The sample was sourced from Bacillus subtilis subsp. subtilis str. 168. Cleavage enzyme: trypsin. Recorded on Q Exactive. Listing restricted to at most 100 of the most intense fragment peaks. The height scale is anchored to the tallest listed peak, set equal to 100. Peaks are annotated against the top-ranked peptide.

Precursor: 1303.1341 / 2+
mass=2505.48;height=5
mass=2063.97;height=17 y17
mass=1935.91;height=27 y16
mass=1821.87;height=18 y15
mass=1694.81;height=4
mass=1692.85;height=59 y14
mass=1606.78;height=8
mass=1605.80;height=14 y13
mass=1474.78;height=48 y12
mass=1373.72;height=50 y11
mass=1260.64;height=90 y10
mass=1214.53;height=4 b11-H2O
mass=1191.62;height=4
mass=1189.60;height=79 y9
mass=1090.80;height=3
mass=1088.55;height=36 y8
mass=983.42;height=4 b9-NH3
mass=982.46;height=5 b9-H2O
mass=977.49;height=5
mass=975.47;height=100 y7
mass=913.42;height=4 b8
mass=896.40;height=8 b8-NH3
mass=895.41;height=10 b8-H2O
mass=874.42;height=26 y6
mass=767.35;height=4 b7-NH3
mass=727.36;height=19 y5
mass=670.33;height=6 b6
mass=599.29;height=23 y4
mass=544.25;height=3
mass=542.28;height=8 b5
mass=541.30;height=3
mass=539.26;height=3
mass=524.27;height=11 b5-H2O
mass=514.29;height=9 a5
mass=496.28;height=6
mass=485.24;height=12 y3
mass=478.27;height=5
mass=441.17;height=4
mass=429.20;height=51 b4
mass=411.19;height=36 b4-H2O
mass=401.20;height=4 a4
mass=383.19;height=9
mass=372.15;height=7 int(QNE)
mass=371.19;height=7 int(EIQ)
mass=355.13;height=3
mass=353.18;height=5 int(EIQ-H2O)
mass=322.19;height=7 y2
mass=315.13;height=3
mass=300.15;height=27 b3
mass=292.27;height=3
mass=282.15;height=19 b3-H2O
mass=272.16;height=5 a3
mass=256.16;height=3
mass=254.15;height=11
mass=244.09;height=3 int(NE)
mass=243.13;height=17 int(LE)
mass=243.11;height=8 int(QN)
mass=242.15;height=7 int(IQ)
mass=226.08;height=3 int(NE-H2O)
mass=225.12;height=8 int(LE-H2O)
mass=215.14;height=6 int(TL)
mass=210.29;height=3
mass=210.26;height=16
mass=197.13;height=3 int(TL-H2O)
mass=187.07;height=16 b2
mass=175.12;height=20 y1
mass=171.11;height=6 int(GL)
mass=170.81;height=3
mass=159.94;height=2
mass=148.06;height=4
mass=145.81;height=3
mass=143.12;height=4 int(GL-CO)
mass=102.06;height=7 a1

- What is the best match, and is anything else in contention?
  1. EGLEIQNESMTLATITFQNYFR | 0.99

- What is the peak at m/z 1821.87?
  The ion y15 gives the peak at m/z 1821.87; it corresponds to the last 15 residues (ESMTLATITFQNYFR), charge 1+.

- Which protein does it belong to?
  Protein translocase subunit SecA (secA, P28366), residues 341 to 362.

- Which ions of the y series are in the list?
  y1, y2, y3, y4, y5, y6, y7, y8, y9, y10, y11, y12, y13, y14, y15, y16 and y17.

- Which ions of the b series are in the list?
  b2, b3, b4, b5, b6 and b8.